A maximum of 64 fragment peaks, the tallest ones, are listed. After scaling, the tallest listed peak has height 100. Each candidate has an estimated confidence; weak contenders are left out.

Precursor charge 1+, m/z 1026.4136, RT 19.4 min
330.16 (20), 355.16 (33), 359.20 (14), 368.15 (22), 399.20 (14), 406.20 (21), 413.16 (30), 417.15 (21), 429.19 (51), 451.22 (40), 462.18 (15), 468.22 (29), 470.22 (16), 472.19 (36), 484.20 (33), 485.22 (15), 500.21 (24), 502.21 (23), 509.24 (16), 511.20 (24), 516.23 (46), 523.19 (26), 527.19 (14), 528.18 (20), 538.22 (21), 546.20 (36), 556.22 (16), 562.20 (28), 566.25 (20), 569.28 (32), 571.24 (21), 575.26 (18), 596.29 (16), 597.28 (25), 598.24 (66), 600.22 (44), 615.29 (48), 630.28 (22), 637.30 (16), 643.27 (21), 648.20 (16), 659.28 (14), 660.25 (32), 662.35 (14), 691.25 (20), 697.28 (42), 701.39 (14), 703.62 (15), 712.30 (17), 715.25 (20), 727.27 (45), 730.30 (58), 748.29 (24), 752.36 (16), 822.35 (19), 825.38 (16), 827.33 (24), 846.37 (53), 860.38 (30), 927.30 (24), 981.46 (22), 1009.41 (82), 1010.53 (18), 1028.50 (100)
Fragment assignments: y4 (511.20); y5 (598.24); y6 (727.27); b4 (429.19); b5 (516.23); b6 (615.29); b7 (730.30); y7-H2O (822.35); b6-H2O (597.28); b7-H2O (712.30); b8-H2O (827.33); prec-NH3 (1009.41); int IES (330.16); int SVDD (417.15)
Proposed sequence: GEIESVDDY [0.99]
Cleavages seen: 5 of 8
Protein: GRB10-interacting GYF protein 1 (GIGYF1, O75420)
Protein positions: 1027-1035
Organism: Homo sapiens
Order not shown by the fragments: G1-I3, D8-Y9

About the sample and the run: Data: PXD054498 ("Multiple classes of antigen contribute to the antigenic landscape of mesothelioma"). Source organism: Homo sapiens. Pleural effusion cells lysed; HLA class I complexes immunoprecipitated with W6/32 on Protein A resin, eluted with 10% acetic acid, filtered through a 5 kDa cutoff; Evosep One Whisper 20 SPD, timsTOF Pro 2 DDA with iRT peptides. Recorded for this sample: material: pleural effusion cells; clinical group: epithelioid malignant pleural mesothelioma; extract: HLA class I peptides (W6/32 immunoprecipitation). The peptides went into the measurement without being digested by a protease. Data were collected on Bruker Daltonics timsTOF series.